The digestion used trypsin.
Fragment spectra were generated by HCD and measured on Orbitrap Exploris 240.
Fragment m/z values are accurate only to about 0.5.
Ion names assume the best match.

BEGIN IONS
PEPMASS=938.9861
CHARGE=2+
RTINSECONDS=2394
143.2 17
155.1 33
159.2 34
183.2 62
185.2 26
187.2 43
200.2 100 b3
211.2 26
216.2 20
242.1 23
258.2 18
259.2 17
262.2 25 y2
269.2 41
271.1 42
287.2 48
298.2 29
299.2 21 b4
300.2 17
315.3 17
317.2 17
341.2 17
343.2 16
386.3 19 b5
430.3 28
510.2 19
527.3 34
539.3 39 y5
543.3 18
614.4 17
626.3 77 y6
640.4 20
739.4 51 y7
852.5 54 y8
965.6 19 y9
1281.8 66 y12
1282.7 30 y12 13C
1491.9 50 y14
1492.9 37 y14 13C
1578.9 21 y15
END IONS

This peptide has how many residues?
A total of 19 residues.

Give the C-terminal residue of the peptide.
K = lysine.

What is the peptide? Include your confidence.
AGAVSPISNDILLSGGYDK (99%)

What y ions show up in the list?
y2, y5, y6, y7, y8, y9, y12, y14 and y15.

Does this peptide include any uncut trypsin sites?
Missed cleavages: none.

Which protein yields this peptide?
U3 small nucleolar RNA-associated protein 15 homolog (412931, A0A7M7R840), residues 169 to 187.